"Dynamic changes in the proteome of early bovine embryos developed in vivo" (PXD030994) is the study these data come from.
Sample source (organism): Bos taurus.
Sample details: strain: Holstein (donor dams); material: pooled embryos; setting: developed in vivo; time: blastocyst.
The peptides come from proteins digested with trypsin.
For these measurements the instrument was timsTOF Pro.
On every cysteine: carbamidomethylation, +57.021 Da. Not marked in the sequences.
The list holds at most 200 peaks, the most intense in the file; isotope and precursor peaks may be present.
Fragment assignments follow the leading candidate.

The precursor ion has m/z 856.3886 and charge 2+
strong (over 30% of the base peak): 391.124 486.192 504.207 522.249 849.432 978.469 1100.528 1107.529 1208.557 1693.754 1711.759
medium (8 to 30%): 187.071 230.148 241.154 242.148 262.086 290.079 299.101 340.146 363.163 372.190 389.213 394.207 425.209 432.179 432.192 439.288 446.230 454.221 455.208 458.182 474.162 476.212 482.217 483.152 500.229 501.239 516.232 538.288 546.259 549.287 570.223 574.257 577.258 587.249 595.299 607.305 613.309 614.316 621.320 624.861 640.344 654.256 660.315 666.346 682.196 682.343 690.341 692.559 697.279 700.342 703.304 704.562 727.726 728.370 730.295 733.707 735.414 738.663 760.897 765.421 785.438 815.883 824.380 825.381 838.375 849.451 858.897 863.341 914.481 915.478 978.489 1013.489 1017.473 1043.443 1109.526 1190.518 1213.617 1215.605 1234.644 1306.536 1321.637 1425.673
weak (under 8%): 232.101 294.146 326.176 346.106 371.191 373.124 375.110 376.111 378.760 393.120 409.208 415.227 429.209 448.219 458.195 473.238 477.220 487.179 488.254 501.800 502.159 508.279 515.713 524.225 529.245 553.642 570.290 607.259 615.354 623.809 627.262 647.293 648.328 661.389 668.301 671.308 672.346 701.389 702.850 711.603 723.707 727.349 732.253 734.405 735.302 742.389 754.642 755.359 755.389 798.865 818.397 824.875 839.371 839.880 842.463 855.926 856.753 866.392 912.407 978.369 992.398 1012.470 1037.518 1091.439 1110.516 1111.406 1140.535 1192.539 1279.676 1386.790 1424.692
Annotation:
y2+ +M[+15.9949]K 294.146
y4+ +DL 522.249
y5+ +V 621.320
y6+ +L 734.405
y7+ +D 849.432
y8+ +E 978.489
y9+ +E 1107.529
y10+ +T 1208.557
y11+ +L 1321.637
b2+ +CE 290.079
b3+ +T 391.124
b4+ +L 504.207
b7+ +TEE 863.341
b8+ +D 978.369
b9+ +L 1091.439
b10+ +V 1190.518
y2-CH4SO+ 230.148
y7-CH4SO+ 785.438
y8-CH4SO+ 914.481
y12-H2O++ 702.850
b4-H2O+ 486.192
b5-H2O+ 587.249
a2+ 262.086
a4+ 476.212
precursor-CH4SO++ 824.380
precursor+ 1711.759
precursor-CH4SO++ isotope 824.875
Matches:
1. CETLTEEDLVDLM[+15.9949]K (99%)
Formula: C70H118N16O29S2
Theoretical neutral mass: 1710.7692 Da
Matched intensity: 34%
Bonds covered: 10 of 13
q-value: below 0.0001
From protein: Carbonyl reductase (NADPH) (CBR3, Q0VC97)
Species: Bos taurus
Another precursor seems to contribute: ELEGALSTM[+15.9949]VQLYSR, 2+, precursor 856.92. Ions: y3+ 425.209, b5+ 500.229, b6+ 613.309, y5+ 666.346, b7+ 700.342, y6+ 765.421, y9+ 1100.528, y10+ 1213.617